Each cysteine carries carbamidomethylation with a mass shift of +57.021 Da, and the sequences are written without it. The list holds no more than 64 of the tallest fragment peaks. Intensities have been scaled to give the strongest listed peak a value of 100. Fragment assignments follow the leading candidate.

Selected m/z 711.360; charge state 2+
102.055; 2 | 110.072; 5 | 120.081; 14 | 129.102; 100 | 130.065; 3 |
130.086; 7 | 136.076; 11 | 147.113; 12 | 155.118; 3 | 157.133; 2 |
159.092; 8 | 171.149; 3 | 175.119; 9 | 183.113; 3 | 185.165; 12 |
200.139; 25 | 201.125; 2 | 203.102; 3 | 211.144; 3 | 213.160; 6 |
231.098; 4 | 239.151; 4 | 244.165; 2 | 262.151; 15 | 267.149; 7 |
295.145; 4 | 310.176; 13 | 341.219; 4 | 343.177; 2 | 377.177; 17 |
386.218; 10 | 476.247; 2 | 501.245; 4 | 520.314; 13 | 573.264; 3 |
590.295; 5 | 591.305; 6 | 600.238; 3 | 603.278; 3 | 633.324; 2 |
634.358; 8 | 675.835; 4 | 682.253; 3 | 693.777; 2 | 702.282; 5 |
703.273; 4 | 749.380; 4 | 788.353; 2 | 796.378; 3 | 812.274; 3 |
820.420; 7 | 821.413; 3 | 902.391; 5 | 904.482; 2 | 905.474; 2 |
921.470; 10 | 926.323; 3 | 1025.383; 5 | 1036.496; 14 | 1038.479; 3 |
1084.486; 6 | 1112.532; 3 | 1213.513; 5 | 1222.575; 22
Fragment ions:
  147.113 y1 +K
  310.176 y2 +Y
  520.314 y4 +PL
  634.358 y5 +N
  749.380 y6 +N[+0.9840]
  820.420 y7 +A
  921.470 y8 +T
  1036.496 y9 +D
  1222.575 y10 +W
  675.835 y11^2 +K
  200.139 b2 +AK
  386.218 b3 +W
  501.245 b4 +D
  788.353 b7 +TAN[+0.9840]
  902.391 b8 +N
  1112.532 b10 +PL
  129.102 y1-18
  130.086 y1-17
  603.278 y10-17^2
  183.113 b2-17
  136.076 immonium Y
  159.092 immonium W
First choice: AKWDTAN[+0.9840]NPLYK
Confidence: confident
Also possible: -
Calculated mass: 1420.6987 Da
Intensity explained: 60%
Observed mass: 1420.705 Da

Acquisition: The biological material was derived from Homo sapiens. Conditions of this sample: material: peripheral blood mononuclear cell nuclear extract; treatment: none (nuclear proteome); extract: nuclear extract, FASP digest; method: label-free, SAX fractionation; fraction: SAX pH 8. The digesting enzyme was trypsin. Fragmented using HCD.